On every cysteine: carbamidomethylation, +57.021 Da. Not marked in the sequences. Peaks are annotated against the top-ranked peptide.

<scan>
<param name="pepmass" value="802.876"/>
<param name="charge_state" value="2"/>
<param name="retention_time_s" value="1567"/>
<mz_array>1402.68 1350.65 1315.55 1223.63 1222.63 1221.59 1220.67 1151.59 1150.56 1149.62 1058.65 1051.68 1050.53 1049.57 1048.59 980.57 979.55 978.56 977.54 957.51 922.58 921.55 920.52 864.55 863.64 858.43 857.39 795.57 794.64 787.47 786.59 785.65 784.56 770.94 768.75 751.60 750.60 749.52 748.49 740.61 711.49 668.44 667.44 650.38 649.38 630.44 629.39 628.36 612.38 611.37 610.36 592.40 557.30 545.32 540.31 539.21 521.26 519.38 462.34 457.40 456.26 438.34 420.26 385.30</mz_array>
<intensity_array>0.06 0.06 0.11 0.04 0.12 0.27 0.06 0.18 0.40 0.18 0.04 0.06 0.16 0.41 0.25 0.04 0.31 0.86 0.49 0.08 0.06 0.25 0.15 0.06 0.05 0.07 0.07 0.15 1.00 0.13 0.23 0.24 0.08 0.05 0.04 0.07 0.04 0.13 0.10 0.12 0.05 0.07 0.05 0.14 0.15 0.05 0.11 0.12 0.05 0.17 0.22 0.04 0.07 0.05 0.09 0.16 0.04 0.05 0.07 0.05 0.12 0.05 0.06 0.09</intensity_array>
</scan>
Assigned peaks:
385.30 → b4+
420.26 → y4+
438.34 → b5-H2O+
456.26 → b5+
457.40 → b5+ isotope
539.21 → b6-H2O+
557.30 → b6+
610.36 → b7-H2O+
628.36 → b7+
649.38 → y6+
667.44 → b8-H2O+
748.49 → y7+
857.39 → b10+
920.52 → y9+
977.54 → y10+
1048.59 → y11+
1149.62 → y12+
1220.67 → y13+
1402.68 → y15-H2O+
Putative peptide: PSAEATAGGDVTQESGK
Chance of being right: 0.99
Theoretical neutral mass: 1603.7326 Da
Intensity explained: 27%
Bond coverage: 8 of 16
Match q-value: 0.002
Taxon: Mus musculus
Measured neutral mass: 1603.737 Da

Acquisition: The material is from Mus musculus. Recorded for this sample: run type: fraction series; material: brain; extract: whole proteome, in-gel tryptic digest; fraction: 2. Digestion of the proteins employed trypsin. Tandem mass spectra were obtained on LTQ Orbitrap by means of CID fragmentation. Expect fragment mass errors of up to 0.5 m/z.